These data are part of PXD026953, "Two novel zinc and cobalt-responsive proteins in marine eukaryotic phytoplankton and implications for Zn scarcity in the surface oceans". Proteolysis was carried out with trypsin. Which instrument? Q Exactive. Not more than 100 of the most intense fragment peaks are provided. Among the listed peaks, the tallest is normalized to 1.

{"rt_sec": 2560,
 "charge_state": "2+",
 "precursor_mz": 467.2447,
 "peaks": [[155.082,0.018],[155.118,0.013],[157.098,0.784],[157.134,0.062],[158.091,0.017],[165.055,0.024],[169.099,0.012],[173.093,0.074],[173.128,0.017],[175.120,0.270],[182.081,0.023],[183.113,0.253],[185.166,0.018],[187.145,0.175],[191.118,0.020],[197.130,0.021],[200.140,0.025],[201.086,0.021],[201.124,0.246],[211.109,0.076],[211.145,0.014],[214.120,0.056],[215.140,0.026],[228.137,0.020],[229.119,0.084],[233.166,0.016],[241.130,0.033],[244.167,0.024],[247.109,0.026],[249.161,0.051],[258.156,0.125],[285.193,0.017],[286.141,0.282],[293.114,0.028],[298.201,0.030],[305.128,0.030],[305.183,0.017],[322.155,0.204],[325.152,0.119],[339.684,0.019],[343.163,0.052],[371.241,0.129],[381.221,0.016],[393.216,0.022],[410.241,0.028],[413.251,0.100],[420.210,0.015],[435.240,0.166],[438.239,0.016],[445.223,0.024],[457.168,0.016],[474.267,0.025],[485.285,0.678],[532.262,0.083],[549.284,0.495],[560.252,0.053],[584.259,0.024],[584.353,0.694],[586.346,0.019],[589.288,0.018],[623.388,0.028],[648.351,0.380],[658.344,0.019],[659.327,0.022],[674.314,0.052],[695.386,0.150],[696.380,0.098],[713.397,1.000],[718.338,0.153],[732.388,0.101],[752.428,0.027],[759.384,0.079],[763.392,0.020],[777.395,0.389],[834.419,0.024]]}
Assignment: GVEVNIM[Oxidation]R (prob. 99%)
Chemical formula: C38H68N12O13S; Error: -0.1 ppm; Backbone bonds with an ion: 6 of 7; Measured neutral mass: 932.475 Da
Fragment annotation:
- b2, 157.098
- y1-NH3, 158.091
- y1, 175.120
- y2-CH4SO, 258.156
- b3, 286.141
- y2-NH3, 305.128
- y2, 322.155
- internal EVN-H2O, 325.152
- internal EVN, 343.163
- y3-CH4SO, 371.241
- y3, 435.240
- y4-CH4SO, 485.285
- y4-NH3, 532.262
- y4, 549.284
- y5-CH4SO, 584.353
- y5, 648.351
- y6-CH4SO, 713.397
- y6, 777.395